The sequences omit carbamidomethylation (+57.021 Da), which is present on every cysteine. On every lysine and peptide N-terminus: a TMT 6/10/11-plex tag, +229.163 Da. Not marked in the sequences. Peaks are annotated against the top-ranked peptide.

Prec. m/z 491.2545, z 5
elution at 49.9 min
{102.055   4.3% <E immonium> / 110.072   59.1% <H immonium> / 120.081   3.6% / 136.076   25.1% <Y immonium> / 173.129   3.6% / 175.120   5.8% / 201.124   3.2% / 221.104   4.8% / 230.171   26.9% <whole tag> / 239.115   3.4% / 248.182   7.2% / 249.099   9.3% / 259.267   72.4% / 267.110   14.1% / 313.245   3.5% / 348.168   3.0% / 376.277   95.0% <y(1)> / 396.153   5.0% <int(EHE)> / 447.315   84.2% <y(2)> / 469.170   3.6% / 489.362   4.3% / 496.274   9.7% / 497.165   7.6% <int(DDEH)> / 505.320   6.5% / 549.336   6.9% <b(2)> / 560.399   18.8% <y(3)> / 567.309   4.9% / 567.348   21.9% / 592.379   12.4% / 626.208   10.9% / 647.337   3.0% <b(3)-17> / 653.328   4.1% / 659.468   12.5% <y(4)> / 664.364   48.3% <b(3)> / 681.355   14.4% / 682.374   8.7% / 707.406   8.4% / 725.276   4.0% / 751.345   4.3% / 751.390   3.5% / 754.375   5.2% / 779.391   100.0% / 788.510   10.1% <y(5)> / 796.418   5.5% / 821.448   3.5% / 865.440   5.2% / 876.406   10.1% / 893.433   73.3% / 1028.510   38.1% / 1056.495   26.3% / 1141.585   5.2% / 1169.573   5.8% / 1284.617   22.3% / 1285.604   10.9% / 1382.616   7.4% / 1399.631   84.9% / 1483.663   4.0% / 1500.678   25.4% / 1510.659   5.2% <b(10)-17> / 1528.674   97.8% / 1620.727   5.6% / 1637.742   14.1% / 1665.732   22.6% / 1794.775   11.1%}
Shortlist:
- YRDNNYLDDEHEVIAK, probability 90%
PTMs: only the fixed ones
Molecular formula: C102[13C]8H168N26[15N]2O35
Mass error: -3.0 ppm
Backbone bonds with an ion: 7 of 15
Organism: Bacillus subtilis
Order not shown by the fragments: Y1-R2, N4-H11

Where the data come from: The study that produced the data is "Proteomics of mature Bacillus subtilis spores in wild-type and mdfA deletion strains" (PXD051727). Sample: Bacillus subtilis PY79. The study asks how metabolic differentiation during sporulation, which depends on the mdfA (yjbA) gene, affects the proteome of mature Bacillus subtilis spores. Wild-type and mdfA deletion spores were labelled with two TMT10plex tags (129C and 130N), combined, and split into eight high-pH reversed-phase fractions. Sample conditions: strain: PY79; material: mature spores; extract: high pH reversed-phase peptide fraction; fraction: 1. Digest: trypsin. Source instrument: Orbitrap Fusion.